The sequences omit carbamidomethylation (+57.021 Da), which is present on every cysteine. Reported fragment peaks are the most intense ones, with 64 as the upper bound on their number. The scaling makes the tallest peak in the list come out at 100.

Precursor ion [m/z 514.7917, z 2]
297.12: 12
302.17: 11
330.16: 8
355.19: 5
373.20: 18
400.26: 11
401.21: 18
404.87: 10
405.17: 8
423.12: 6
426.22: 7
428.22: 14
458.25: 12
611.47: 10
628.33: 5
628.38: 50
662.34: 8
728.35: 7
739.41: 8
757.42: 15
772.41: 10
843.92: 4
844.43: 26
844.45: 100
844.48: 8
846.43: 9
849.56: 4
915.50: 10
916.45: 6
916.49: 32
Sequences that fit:
  IASELDKPR - confident
Modifications: none
Intensity explained: 51%
Protein's organism: Caulobacter vibrioides
Observed mass: 1027.569 Da
Residues the ladder does not order: S3-E4, L5-D6, P8-R9
Explained peaks:
844.45: y7
628.38: y5
401.21: b4
757.42: b7
458.25: y8++
400.26: y3
915.50: y8
739.41: b7-H2O
330.16: int(SEL)

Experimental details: The sample derives from Caulobacter vibrioides NA1000. Recorded for this sample: strain: NA1000; medium: PYE. The peptides result from digestion with trypsin. Measurements were performed with timsTOF Pro as the instrument.